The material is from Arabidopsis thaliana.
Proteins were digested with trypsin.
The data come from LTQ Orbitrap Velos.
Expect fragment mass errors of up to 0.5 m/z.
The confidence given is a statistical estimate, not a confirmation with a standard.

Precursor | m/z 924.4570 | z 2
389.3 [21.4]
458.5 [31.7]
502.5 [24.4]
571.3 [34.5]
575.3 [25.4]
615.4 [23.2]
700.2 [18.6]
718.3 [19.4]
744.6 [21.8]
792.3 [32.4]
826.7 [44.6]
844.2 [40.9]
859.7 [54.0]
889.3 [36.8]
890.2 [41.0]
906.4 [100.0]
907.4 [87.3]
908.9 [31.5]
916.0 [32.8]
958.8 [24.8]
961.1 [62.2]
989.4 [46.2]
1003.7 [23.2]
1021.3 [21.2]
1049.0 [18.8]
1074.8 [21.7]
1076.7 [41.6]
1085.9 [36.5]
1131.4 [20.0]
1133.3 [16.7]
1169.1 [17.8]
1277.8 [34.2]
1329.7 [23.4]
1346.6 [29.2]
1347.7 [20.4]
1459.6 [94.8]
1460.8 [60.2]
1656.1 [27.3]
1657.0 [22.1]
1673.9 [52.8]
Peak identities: 389.3: y3 +TIR, 502.5: y4 +L, 615.4: y5 +L, 744.6: y6 +E, 859.7: y7 +D, 958.8: y8 +V, 1277.8: y11 +FGD, 458.5: b4, 571.3: b5 +I, 718.3: b6 +F, 989.4: b9 +GDV, 1346.6: b12 +DEL, 1459.6: b13 +L, 1673.9: b15 +TI, 700.2: b6-H2O, 1329.7: b12-NH3, 1347.7: b12+i, 1460.8: b13+i
Assignment: [+27.9949]-DANEIFGDVDELLTIR - 85%
PTMs: formylation on the N-terminus
Molecular formula: C80H126N20O30
Calculated mass: 1846.8949 Da
Cleavages seen: 10 of 15
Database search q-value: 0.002
Precursor neutral mass: 1846.899 Da
Order not fixed by the main ion series: D1-E4, G7-D8, T14-I15